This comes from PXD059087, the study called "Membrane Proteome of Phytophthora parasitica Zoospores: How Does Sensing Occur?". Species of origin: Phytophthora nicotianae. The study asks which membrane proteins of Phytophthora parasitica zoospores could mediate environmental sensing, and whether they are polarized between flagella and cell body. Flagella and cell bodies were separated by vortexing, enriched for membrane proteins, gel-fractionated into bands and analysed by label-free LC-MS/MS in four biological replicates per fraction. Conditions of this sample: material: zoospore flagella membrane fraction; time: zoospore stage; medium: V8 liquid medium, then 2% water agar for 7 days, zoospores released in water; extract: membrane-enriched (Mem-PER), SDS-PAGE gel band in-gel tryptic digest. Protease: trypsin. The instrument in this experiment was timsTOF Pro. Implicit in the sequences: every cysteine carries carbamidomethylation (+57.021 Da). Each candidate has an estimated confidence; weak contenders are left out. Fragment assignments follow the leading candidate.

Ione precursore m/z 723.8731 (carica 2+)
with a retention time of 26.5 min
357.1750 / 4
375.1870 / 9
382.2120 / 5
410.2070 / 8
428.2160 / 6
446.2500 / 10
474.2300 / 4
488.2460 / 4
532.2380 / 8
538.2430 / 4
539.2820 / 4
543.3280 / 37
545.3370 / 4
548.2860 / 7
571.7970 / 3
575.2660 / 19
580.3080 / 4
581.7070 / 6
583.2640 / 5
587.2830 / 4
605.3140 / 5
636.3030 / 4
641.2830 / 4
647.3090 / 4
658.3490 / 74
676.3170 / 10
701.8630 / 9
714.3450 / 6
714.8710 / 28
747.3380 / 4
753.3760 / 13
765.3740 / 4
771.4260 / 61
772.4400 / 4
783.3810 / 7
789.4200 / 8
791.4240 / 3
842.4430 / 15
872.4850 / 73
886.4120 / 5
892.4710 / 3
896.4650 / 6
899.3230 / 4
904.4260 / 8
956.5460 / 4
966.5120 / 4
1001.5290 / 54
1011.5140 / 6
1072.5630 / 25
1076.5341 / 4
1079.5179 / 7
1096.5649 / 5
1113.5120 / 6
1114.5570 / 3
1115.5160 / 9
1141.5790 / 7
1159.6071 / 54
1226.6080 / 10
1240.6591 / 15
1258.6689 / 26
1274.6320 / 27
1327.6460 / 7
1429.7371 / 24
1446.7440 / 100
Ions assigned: 543.3280 [y5], 658.3490 [y6], 771.4260 [y7], 872.4850 [y8], 1001.5290 [y9], 1072.5630 [y10], 1159.6071 [y11], 580.3080 [y11++], 1258.6689 [y12], 375.1870 [b4], 575.2660 [b6], 676.3170 [b7], 904.4260 [b9], 1114.5570 [b11], 1141.5790 [y11-H2O], 571.7970 [y11-NH3++], 1240.6591 [y12-H2O], 357.1750 [b4-H2O], 428.2160 [b5-H2O], 886.4120 [b9-H2O], 1096.5649 [b11-H2O], 714.8710 [precursor-H2O++], 1446.7440 [precursor]
First choice: TSVSAETIDPLSAR
Match confidence: high
PTMs: none | Calculated mass: 1445.7362 Da | Bond coverage: 9 of 13 | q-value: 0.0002 | Neutral mass: 1445.732 Da